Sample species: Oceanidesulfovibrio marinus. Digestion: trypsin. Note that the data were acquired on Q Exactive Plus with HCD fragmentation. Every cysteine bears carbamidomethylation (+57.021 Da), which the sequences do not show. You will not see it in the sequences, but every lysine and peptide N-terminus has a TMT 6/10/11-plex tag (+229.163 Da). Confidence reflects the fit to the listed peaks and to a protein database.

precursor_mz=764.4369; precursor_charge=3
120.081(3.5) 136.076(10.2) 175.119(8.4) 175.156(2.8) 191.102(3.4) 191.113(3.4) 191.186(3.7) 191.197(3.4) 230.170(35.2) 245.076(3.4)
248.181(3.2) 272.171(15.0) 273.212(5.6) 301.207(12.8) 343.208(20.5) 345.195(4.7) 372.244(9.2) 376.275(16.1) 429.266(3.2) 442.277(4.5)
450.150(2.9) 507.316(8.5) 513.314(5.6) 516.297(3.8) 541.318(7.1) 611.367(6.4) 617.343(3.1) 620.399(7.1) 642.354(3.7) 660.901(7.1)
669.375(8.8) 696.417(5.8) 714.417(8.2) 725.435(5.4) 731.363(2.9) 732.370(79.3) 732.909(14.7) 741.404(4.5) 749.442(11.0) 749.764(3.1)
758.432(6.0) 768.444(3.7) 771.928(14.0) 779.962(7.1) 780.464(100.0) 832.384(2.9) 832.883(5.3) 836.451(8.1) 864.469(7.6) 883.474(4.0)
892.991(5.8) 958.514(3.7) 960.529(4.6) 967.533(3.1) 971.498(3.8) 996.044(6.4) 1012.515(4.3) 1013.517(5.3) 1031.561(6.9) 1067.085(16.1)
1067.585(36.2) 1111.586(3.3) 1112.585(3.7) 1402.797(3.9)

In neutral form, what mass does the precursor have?
2290.289 Da = 3 × (m/z − 1.00728).

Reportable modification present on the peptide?
No, none.

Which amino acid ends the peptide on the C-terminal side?
Lysine (K).

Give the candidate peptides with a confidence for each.
AAGSTDPAAVKDEIMK (prob. 0.99)

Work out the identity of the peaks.
y1 376.275; y2 507.316; y3 620.399; y4 749.442; y5 864.469; y6(2+) 611.367; y7(2+) 660.901; y8(2+) 696.417; y10(2+) 780.464; y14(2+) 960.529; y15(2+) 996.044; b1 301.207; b2 372.244; b3 429.266; b4 516.297; b5 617.343; b6 732.370; b9 971.498; b11(2+) 714.417; b12(2+) 771.928; b13(2+) 836.451; b14(2+) 892.991; b15(2+) 958.514; a1 273.212; p-H2O(3+) 758.432; internal DE 245.076; whole tag 230.170
Likely interfering peptide: DPVQVDEVM[Oxidation]EQM[Oxidation]LAVAPR (3+, m/z 763.39): y1 175.119; y2 272.171; y3 343.208; y4 442.277; y5 513.314; b3 541.318; b4 669.375; b5 768.444; b6 883.474; b7 1012.515; b8 1111.586